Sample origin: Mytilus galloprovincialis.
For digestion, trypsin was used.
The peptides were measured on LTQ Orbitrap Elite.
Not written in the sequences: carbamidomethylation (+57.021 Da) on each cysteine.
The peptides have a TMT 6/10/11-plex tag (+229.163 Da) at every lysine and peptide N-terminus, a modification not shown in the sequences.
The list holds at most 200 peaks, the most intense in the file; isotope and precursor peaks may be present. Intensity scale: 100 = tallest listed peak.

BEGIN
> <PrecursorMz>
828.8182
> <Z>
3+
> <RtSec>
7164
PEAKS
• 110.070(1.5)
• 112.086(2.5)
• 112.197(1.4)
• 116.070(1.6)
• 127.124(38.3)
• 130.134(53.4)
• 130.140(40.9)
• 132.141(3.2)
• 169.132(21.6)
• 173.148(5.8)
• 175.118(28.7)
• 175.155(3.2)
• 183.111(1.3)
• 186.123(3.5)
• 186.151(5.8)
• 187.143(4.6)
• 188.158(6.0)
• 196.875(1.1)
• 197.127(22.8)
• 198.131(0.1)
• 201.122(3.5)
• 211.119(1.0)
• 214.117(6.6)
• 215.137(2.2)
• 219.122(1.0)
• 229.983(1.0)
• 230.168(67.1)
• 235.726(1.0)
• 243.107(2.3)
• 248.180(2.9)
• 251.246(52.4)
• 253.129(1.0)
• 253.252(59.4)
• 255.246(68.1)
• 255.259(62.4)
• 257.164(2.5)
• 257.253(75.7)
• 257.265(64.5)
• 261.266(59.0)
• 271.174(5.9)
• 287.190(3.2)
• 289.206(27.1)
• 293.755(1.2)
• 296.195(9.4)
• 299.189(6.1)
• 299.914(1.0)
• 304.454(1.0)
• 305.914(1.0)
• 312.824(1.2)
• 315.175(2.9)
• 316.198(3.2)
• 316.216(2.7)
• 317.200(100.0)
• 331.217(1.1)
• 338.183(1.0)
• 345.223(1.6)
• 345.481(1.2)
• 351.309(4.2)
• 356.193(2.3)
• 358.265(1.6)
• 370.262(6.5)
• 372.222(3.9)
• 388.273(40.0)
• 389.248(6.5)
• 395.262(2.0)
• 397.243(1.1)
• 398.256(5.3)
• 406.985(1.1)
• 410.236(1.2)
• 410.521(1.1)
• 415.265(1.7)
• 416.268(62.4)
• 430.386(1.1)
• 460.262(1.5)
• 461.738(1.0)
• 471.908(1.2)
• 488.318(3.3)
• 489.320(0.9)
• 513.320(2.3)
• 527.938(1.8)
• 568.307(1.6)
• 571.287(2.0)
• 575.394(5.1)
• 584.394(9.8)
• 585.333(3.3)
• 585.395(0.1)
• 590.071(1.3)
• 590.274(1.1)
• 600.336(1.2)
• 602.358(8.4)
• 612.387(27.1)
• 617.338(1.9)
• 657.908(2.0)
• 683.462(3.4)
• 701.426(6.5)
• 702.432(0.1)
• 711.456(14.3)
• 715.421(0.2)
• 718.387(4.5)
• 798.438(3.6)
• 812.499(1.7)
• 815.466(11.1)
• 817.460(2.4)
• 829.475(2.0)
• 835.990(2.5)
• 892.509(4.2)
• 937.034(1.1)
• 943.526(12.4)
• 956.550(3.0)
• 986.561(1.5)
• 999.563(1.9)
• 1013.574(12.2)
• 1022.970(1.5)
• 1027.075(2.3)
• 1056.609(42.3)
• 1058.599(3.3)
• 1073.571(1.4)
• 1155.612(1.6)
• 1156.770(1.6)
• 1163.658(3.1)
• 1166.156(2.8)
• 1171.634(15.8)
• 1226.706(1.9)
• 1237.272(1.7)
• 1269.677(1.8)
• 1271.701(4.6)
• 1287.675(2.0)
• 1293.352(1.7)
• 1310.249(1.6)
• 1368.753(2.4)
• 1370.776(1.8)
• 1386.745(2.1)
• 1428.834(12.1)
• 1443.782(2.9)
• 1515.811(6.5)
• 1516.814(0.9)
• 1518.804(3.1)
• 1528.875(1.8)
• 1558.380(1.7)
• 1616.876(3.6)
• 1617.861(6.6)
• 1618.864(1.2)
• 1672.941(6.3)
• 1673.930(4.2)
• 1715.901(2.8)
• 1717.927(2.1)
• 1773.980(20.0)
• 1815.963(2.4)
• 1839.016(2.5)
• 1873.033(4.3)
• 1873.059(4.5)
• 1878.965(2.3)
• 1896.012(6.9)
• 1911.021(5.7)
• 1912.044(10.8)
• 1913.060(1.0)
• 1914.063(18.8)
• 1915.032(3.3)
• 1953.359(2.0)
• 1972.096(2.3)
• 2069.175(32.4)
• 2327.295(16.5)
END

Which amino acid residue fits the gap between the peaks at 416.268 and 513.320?
The observed gap, 97.052, agrees with the residue mass of proline (P), 97.053.

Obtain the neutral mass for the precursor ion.
The expression (m/z − 1.00728) × 3 evaluates to 2483.433 Da.

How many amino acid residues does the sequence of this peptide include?
19 residues long.

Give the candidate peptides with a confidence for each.
SVPVVTGSKDLQNVNVTLR
Confidence: very high

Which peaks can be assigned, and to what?
y1 at 175.118, y3 at 389.248, y4 at 488.318, y5 at 602.358, y6 at 701.426, y7 at 815.466, y8 at 943.526, y9 at 1056.609, y10 at 1171.634, y13 at 1672.941, y14 at 1773.980, y15 at 1873.059, y15 2+ at 937.034, y16 2+ at 986.561, y17 at 2069.175, b1 at 317.200, b2 at 416.268, b3 at 513.320, b4 at 612.387, b5 at 711.456, b6 at 812.499, b8 at 956.550, b10 at 1428.834, b13 2+ at 892.509, y2-NH3 at 271.174, y3-NH3 at 372.222, y3-H2O 2+ at 186.123, y5-NH3 at 585.333, y7-NH3 at 798.438, b2-H2O at 398.256, a1 at 289.206, a2 at 388.273, a4 at 584.394, a5 at 683.462, int. VPV at 296.195, int. LQN at 356.193, int. VPVV at 395.262, int. PVVT at 397.243, int. GSKD at 617.338, R-NH3 immonium at 112.086, tag ion at 230.168, reporter ion at 127.124, reporter ion at 130.134, reporter ion at 130.140, y4 iso1 at 489.320, a4 iso1 at 585.395, y6 iso1 at 702.432, y13 iso1 at 1673.930

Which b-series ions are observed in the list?
b1, b2, b3, b4, b5, b6, b8, b10 and b13.